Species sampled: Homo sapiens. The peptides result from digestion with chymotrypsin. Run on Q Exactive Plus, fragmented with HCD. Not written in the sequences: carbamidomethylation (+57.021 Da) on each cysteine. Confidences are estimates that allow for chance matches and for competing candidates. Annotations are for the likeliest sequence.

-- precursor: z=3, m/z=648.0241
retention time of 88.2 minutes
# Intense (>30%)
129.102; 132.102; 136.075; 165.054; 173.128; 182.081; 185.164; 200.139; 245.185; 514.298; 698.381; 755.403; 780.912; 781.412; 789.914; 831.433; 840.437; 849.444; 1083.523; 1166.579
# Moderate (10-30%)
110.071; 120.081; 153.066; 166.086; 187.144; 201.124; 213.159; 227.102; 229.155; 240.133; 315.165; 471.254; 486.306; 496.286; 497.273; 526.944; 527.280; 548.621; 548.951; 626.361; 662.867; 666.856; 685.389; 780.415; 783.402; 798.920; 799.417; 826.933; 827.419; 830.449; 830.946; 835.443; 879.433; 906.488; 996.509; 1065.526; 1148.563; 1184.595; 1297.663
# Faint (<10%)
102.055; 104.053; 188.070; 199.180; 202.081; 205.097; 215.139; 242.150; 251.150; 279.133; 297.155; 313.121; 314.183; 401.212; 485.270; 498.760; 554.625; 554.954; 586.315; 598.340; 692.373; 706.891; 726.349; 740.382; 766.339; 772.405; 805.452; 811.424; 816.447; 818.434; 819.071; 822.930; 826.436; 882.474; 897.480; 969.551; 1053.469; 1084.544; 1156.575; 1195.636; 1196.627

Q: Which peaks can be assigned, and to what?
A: 132.102 y1 +L, 245.185 y2 +L, 200.139 b2 +AK, 314.183 b3 +N, 401.212 b4 +S, 514.298 b5 +L, 598.340 b11^2, 662.867 b12^2 +E, 698.381 b13^2 +A, 755.403 b14^2 +N, 798.920 b15^2 +S, 849.444 b16^2 +T, 297.155 b3-NH3, 496.286 b5-H2O, 497.273 b5-NH3, 789.914 b15-H2O^2, 840.437 b16-H2O^2, 897.480 b17-NH3^2, 486.306 a5, 315.165 internal NSL, 102.055 imm. E, 799.417 b15^2+i

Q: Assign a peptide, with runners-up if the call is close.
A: AKNSLPELSRVEANSTLL (confident)

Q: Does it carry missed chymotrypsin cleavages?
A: Uncut after L8 and L17; total 2.